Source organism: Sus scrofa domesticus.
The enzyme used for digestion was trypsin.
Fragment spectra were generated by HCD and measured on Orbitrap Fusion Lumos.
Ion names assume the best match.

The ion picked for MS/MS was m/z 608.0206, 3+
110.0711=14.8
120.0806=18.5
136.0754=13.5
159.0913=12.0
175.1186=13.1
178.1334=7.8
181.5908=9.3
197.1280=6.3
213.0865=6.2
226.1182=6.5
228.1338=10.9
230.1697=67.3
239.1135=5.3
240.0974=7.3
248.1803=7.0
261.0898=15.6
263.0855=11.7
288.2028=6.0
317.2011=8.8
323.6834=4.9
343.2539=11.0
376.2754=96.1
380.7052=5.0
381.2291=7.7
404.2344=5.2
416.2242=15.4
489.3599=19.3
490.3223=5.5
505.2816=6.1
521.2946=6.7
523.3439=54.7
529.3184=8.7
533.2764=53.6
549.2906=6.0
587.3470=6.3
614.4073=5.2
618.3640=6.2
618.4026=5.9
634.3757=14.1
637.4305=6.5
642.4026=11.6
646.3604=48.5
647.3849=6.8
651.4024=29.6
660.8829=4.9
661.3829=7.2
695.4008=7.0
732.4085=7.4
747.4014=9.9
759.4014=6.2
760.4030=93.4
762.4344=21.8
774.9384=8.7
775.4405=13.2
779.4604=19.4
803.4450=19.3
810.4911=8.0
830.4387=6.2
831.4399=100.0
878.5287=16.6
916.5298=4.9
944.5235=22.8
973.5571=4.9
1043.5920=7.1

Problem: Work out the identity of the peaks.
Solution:
376.2754 y_1 +K[TMT6plex]
523.3439 y_2 +F
651.4024 y_3 +Q
779.4604 y_4 +Q
878.5287 y_5 +V
317.2011 b_1 +[TMT6plex]-S
404.2344 b_2 +S
533.2764 b_3 +E
646.3604 b_4 +L
760.4030 b_5 +N
831.4399 b_6 +A
944.5235 b_7 +I
1043.5920 b_8 +V
634.3757 y_3-NH3
762.4344 y_4-NH3
505.2816 a_3
618.3640 a_4
732.4085 a_5
803.4450 a_6
916.5298 a_7
228.1338 internal LN
120.0806 Imm-F
230.1697 cleaved tag

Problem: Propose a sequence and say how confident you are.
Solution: [TMT6plex]-SSELNAIVQQFK[TMT6plex]
P(correct): 0.99
Could also be: nothing close